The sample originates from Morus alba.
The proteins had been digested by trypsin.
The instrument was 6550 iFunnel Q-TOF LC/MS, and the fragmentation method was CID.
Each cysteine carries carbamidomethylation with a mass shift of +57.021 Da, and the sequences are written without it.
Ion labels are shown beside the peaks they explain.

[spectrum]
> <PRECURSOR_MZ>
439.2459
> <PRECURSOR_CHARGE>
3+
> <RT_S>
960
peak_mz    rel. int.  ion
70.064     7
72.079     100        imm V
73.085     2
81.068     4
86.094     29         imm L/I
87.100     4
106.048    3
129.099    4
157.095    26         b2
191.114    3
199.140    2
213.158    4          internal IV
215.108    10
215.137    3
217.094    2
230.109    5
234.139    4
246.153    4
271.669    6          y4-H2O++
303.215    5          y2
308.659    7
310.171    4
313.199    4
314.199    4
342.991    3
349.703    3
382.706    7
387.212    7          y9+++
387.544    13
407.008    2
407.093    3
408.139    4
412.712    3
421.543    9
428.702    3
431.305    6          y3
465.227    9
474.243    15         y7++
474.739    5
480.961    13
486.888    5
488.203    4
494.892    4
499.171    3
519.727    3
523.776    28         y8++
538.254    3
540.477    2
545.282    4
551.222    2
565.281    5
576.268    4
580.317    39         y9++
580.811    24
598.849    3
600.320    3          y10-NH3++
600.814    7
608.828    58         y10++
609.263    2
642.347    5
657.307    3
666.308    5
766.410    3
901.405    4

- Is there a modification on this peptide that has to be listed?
  No, nothing to report.

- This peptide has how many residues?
  A total of 11 residues.

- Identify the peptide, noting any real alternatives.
  VGIVEEEEKRK - 99%